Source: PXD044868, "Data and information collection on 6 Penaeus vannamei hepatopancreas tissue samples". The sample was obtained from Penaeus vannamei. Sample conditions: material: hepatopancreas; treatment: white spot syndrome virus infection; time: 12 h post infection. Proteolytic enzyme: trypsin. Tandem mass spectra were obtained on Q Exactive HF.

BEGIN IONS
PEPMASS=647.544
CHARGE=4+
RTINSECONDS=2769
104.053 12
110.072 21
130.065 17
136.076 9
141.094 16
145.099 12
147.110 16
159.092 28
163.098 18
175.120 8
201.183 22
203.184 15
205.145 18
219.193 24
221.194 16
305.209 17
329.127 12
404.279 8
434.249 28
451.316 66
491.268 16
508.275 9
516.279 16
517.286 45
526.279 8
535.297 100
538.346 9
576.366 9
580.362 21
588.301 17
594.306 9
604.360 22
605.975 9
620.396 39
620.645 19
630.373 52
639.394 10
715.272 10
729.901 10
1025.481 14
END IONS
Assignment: C(+57.02)PAVDGDFPTFFAHPDDC(+57.02)SK(+304.21)
Certainty: fairly confident, 90%
Modifications: carbamidomethylation on C1, carbamidomethylation on C18 and an iTRAQ 8-plex tag on K20 | Share of listed intensity explained: 18% | Backbone bonds with an ion: 5 of 19 | Stretches of unproven order: C1-A3, V4-D7, F8-H14, P15-C18
Annotation:
451.316: y1
538.346: y2
1025.481: y6
329.127: b3
715.272: b7
110.072: Imm-H
305.209: cleaved tag